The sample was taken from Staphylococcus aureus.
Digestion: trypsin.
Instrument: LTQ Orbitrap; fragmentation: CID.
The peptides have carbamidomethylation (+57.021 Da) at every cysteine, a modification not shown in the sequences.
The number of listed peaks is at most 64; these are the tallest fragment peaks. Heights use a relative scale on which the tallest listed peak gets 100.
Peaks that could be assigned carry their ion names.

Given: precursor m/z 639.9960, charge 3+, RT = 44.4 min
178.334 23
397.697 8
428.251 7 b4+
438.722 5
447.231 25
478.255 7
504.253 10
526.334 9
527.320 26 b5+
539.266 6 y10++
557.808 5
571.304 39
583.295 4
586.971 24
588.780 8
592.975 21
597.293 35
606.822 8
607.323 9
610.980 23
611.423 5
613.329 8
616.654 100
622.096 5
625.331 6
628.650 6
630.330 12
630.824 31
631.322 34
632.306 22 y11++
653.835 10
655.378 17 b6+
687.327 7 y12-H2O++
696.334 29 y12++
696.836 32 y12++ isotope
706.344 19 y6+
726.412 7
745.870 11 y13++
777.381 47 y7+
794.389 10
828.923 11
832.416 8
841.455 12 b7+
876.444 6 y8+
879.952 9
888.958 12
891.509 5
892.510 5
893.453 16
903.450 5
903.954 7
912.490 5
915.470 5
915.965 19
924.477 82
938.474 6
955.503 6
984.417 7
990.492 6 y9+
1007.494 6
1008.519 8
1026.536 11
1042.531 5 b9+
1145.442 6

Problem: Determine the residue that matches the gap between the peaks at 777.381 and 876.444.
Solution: Peak-to-peak difference 99.063; matches valine (V), residue mass 99.068.

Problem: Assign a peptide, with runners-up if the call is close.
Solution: ISQVVQWSNVAMEIADK
Confidence in the match: very high, 99%

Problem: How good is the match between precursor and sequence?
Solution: Since the calculated m/z is 639.9961, the error works out to -0.2 ppm.

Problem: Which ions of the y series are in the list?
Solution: y6, y7, y8, y9, y10, y11, y12 and y13.